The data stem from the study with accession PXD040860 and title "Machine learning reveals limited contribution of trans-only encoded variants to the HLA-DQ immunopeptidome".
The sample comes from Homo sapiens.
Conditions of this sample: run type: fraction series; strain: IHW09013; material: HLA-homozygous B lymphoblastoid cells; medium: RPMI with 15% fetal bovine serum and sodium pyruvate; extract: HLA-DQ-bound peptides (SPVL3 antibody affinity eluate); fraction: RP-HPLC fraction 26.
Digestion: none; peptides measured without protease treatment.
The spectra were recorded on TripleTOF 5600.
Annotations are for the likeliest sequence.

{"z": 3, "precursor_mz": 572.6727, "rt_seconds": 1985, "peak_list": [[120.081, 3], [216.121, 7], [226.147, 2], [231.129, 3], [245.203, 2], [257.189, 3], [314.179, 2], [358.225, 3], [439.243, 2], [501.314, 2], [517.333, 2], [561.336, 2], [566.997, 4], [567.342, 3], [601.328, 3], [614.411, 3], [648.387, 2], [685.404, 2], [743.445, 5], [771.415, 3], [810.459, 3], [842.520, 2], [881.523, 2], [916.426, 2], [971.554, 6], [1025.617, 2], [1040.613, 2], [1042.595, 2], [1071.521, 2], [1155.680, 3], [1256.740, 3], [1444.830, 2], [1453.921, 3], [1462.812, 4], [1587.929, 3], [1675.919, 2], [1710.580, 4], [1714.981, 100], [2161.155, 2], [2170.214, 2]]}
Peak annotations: 501.31 -> y4+, 614.41 -> y5+ +L, 842.52 -> y7+ +DI, 971.55 -> y8+ +E, 1042.60 -> y9+ +A, 1155.68 -> y10+ +L, 1256.74 -> y11+ +T, 685.40 -> y12++ +L, 1587.93 -> y14+ +AF, 561.34 -> b5+, 567.00 -> precursor-NH3+++, 120.08 -> immonium F
Call: KAFLTLAEDILRKTP, probability 0.99
Mods: none | Chemical formula: C79H134N20O22 | Calculated mass: 1714.9982 Da | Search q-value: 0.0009 | Source protein: Ras-related protein Rab-10 (RAB10, P61026) | Neutral mass: 1714.996 Da | Stretches of unproven order: A2-F3, D9-I10, R12-P15